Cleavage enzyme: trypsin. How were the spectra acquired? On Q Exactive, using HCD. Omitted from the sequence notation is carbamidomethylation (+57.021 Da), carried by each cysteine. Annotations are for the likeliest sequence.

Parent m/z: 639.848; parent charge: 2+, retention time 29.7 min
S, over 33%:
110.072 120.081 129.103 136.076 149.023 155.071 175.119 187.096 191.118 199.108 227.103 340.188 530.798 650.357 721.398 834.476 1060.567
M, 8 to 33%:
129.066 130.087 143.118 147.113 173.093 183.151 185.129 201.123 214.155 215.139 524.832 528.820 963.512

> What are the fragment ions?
{"immonium F": 120.081, "y1": 175.119, "internal LA": 185.129, "a2": 191.118, "internal PE-CO": 199.108, "internal PE": 227.103, "y9++": 530.798, "y5": 650.357, "y6": 721.398, "y7": 834.476, "y8": 963.512, "y9": 1060.567}

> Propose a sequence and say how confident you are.
AFPELAAEFKR
Confidence: 0.99

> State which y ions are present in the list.
y1, y5, y6, y7, y8 and y9.

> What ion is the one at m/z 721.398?
The peak at m/z 721.398 belongs to y6, i.e. the last 6 residues (AAEFKR), charge 1+.

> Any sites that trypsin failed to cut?
1 left uncut: after K10.